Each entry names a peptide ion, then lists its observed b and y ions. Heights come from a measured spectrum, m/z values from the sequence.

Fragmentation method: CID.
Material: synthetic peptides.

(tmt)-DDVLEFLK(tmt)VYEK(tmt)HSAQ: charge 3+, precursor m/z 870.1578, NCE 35
	[345.1971, 13] "b1"
	[400.2348, 2] "y5++"
	[442.2045, 11] "y4"
	[460.2241, 51] "b2"
	[546.2878, 6] "y7++"
	[559.2925, 15] "b3"
	[595.8220, 1] "y8++"
	[672.3766, 11] "b4"
	[709.9184, 56] "b8++"
	[759.4526, 70] "b9++"
	[774.4509, 30] "y9++"
	[799.4623, 43] "y5"
	[801.4192, 35] "b5"
	[830.9930, 11] "y10++"
	[840.9843, 67] "b10++"
	[904.5272, 37] "y11++"
	[905.5056, 59] "b11++"
	[928.5049, 15] "y6"
	[948.4876, 17] "b6"
	[969.0485, 20] "y12++"
	[1025.5905, 17] "y13++"
	[1061.5717, 18] "b7"
	[1075.1248, 100] "y14++"
	[1084.1345, 34] "b12++"
	[1091.5682, 27] "y7"
	[1132.6382, 35] "y15++"
	[1152.6639, 18] "b13++"
	[1190.6367, 49] "y8"
	[1196.1801, 2] "b14++"
	[1231.6986, 5] "b15++"
	[1418.8296, 2] "b8"
	[1517.8979, 1] "b9"
	[1547.8947, 4] "y9"
	[1810.0039, 2] "b11"

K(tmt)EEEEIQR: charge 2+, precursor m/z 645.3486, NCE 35
	[303.1775, 6] "y2"
	[337.6770, 1] "y5++"
	[373.2001, 2] "b4++"
	[416.2616, 79] "y3"
	[466.7196, 2] "y7++"
	[487.3078, 51] "b2"
	[494.2634, 7] "b6++"
	[545.3042, 54] "y4"
	[558.2927, 6] "b7++"
	[616.3503, 61] "b3"
	[674.3468, 39] "y5"
	[745.3929, 59] "b4"
	[803.3893, 44] "y6"
	[874.4355, 100] "b5"
	[987.5196, 44] "b6"
	[1115.5781, 47] "b7"

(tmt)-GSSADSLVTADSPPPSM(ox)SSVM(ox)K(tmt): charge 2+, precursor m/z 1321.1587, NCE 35
	[461.2557, 1] "b3"
	[523.3112, 2] "y2"
	[532.2928, 2] "b4"
	[647.3198, 33] "b5"
	[709.4116, 2] "y4"
	[734.3518, 8] "b6"
	[796.4436, 2] "y5"
	[847.4359, 17] "b7"
	[848.4102, 5] "y14++"
	[946.5043, 32] "b8"
	[1030.5110, 2] "y7"
	[1047.5520, 11] "b9"
	[1118.5891, 10] "b10"
	[1127.5638, 3] "y8"
	[1224.6166, 10] "y9"
	[1233.6160, 100] "b11"
	[1320.6481, 2] "b12"
	[1321.6693, 6] "y10"
	[1408.7014, 35] "y11"
	[1417.7008, 6] "b13"
	[1514.7535, 1] "b14"
	[1523.7283, 5] "y12"
	[1594.7654, 3] "y13"
	[1695.8131, 7] "y14"
	[1794.8815, 2] "y15"
	[1845.8738, 1] "b17"
	[1994.9976, 6] "y17"

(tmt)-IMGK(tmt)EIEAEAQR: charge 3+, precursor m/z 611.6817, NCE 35
	[175.1190, 2] "y1"
	[252.1323, 1] "y4++"
	[303.1775, 1] "y2"
	[343.2543, 10] "b1"
	[374.2146, 24] "y3"
	[444.7907, 7] "b4++"
	[474.2948, 6] "b2"
	[503.2572, 2] "y4"
	[509.3120, 37] "b5++"
	[531.3162, 2] "b3"
	[565.8540, 18] "b6++"
	[574.2944, 24] "y5"
	[630.3753, 47] "b7++"
	[651.8644, 5] "y9++"
	[665.8939, 28] "b8++"
	[680.3751, 18] "y10++"
	[703.3369, 8] "y6"
	[730.4152, 100] "b9++"
	[745.8954, 49] "y11++"
	[765.9337, 29] "b10++"
	[816.4210, 12] "y7"
	[829.9630, 34] "b11++"
	[945.4636, 3] "y8"
	[1302.7214, 2] "y9"

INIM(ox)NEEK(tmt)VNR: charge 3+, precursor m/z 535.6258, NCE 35
	[175.1190, 2] "y1"
	[228.1343, 13] "b2"
	[289.1619, 6] "y2"
	[341.2183, 3] "b3"
	[373.2477, 7] "y4++"
	[388.2303, 3] "y3"
	[437.7690, 16] "y5++"
	[488.2537, 4] "b4"
	[502.2903, 9] "y6++"
	[559.3118, 30] "y7++"
	[602.2966, 3] "b5"
	[609.3235, 3] "b8++"
	[632.8295, 29] "y8++"
	[658.8577, 4] "b9++"
	[689.3715, 100] "y9++"
	[715.8792, 3] "b10++"
	[731.3392, 1] "b6"
	[746.3930, 33] "y10++"

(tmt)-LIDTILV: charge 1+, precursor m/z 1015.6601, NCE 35
	[343.2543, 5] "b1"
	[456.3383, 9] "b2"
	[571.3653, 48] "b3"
	[672.4130, 41] "b4"
	[673.4131, 2] "y6"
	[785.4970, 95] "b5"
	[898.5811, 100] "b6"